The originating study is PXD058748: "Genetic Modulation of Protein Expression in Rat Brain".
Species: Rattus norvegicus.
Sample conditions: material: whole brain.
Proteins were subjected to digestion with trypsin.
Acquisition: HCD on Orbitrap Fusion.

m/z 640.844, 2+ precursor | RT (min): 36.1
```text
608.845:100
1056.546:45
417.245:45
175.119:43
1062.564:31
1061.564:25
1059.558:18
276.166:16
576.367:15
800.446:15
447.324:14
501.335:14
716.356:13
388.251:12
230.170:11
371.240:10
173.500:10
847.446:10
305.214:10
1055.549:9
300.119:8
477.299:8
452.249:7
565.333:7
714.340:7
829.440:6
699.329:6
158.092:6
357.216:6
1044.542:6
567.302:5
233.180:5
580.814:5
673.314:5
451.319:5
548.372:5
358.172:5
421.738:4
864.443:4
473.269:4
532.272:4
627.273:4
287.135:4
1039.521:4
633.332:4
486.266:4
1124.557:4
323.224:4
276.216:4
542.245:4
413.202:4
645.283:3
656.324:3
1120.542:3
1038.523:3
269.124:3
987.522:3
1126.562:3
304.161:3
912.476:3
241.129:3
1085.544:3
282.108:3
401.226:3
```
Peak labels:
  175.119 y(1)
  304.161 y(2)
  417.245 y(3)
  532.272 y(4)
  716.356 y(6)
  829.440 y(7)
  452.249 b(1)
  565.333 b(2)
  864.443 b(5)
  158.092 y(1)-NH3
  287.135 y(2)-NH3
  699.329 y(6)-NH3
  501.335 b(2)-CH4SO
  800.446 b(5)-CH4SO
  608.845 prec-CH4SO 2+
  282.108 int(PSD-H2O)
  300.119 int(PSD)
  413.202 int(IPSD)
  542.245 int(PSDLE)
  305.214 whole tag
Call: [+304.2071]-M[+15.9949]IPSDLER, very strong, 99%
Modified residues: a TMTpro tag on the N-terminus and oxidation on M1
Molecular formula: C48[13C]7H94N12[15N]2O18S
Theoretical neutral mass: 1279.6767 Da
Intensity explained: 46%
Bond coverage: 6 of 7
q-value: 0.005
Source protein: Glutamate decarboxylase 2 (Gad2, Q05683)
Species: Rattus norvegicus
Observed mass: 1279.673 Da
Order taken from the database: P3-S4